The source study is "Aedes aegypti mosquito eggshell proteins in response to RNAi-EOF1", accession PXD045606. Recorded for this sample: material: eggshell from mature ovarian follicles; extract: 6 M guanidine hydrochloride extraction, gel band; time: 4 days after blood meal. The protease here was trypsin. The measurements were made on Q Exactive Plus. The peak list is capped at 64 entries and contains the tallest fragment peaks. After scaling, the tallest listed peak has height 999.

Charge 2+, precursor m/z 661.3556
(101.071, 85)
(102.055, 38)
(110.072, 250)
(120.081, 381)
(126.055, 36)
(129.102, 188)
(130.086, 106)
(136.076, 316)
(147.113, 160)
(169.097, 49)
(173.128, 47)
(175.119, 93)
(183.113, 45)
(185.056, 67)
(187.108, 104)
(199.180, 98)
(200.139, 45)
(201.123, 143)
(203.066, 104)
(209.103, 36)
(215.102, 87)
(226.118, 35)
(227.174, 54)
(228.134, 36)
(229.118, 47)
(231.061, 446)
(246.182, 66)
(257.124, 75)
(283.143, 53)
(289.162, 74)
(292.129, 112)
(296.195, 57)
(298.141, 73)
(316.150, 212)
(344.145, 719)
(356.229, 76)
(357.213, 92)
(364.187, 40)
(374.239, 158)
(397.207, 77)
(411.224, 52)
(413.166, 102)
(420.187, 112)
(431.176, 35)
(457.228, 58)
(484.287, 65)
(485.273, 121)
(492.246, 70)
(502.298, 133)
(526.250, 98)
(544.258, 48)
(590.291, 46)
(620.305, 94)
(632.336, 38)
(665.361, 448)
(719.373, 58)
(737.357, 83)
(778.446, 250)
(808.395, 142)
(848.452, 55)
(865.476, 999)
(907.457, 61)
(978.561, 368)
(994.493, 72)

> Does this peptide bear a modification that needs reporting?
Nope.

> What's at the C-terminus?
K, lysine.

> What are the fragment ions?
imm Q 101.071
y1-H2O 129.102
y1-NH3 130.086
imm Y 136.076
y1 147.113
LS-CO internal 173.128
LS-H2O internal 183.113
LL-CO internal 199.180
QV-CO internal 200.139
LS internal 201.123
a2 203.066
LL internal 227.174
QV internal 228.134
DL internal 229.118
b2 231.061
y2 246.182
QQ internal 257.124
YQ internal 292.129
a3 316.150
b3 344.145
y3-H2O 356.229
y3-NH3 357.213
SLY internal 364.187
y3 374.239
YQQ internal 420.187
b4 457.228
y4-H2O 484.287
y4-NH3 485.273
SLYQ internal 492.246
y4 502.298
b5-H2O 526.250
b5 544.258
y5 665.361
y6 778.446
y7-NH3 848.452
y7 865.476
y8 978.561

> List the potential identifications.
- DDLLSLYQQVK (almost certain)

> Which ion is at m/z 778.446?
m/z 778.446 = y6; the last 6 residues (LYQQVK), charge 1+.

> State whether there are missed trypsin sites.
There are none.

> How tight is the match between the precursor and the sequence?
The calculated m/z equals 661.3535; accordingly, the error equals +3.1 ppm.

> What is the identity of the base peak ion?
The signal at m/z 865.476 corresponds to y7, namely the last 7 residues (SLYQQVK), charge 1+.